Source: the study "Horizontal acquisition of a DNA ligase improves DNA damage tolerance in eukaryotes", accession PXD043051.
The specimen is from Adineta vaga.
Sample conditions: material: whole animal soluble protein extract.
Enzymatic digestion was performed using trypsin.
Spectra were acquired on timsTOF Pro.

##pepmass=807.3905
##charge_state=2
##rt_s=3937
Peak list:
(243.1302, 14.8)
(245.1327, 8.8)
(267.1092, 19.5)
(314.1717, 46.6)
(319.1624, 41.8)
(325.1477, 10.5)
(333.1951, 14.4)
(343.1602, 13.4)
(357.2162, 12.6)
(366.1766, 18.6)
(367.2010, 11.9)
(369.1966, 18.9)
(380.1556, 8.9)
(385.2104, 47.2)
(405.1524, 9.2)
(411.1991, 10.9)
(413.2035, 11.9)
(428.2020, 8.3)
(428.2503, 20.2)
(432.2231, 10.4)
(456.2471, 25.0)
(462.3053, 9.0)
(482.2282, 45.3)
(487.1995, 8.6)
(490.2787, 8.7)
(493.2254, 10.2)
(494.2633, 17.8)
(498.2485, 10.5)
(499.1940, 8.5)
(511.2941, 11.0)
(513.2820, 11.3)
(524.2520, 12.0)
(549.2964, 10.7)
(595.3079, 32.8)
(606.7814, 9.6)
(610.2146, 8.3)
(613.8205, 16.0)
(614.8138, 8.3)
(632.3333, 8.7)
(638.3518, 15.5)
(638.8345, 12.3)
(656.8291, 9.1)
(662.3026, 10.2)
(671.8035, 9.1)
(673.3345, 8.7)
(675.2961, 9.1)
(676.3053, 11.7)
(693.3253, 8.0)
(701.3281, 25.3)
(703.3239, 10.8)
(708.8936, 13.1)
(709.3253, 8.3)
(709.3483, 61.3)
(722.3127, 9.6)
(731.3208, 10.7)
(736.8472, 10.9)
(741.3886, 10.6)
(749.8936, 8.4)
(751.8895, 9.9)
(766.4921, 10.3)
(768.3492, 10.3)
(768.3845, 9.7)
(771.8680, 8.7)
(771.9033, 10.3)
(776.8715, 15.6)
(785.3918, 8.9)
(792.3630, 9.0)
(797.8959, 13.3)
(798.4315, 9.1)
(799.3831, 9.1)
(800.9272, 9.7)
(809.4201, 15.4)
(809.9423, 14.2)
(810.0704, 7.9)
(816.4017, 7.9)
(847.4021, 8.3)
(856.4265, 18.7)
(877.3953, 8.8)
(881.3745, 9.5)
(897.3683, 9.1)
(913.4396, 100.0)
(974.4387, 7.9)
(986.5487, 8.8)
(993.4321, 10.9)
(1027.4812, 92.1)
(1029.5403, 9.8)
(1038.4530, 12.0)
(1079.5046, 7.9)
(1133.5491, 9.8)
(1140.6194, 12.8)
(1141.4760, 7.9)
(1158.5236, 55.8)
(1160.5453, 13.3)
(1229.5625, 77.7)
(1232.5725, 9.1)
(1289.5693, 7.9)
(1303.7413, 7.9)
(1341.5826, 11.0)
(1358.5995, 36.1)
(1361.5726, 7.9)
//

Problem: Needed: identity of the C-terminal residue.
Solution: Lysine, i.e. K.

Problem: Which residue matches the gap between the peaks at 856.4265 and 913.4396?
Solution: Between the peaks lies a gap of 57.0131, matching glycine (G), for which the residue mass is 57.0215.

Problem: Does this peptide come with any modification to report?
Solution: No reportable modification.

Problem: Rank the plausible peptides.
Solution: AALEAMNGFNLYGDK (almost certain)

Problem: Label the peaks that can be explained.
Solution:
m/z 314.1717: int(ALE)
m/z 319.1624: y3
m/z 357.2162: a4
m/z 367.2010: b4-H2O
m/z 385.2104: b4
m/z 428.2503: a5
m/z 432.2231: int(GFNL)
m/z 456.2471: b5
m/z 482.2282: y4
m/z 595.3079: y5
m/z 606.7814: y11-NH3(2+)
m/z 673.3345: a7
m/z 701.3281: b7
m/z 709.3483: y6
m/z 771.8680: y14(2+)
m/z 856.4265: y7
m/z 913.4396: y8
m/z 1027.4812: y9
m/z 1141.4760: y10-NH3
m/z 1158.5236: y10
m/z 1229.5625: y11
m/z 1341.5826: y12-NH3
m/z 1358.5995: y12

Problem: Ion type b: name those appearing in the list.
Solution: b4, b5 and b7.

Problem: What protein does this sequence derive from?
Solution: Phosphorylase b kinase regulatory subunit (XAT740_LOCUS37775, A0A815QT55, Adineta ricciae), residues 262 to 276 (other genes whose proteins hold it: 7).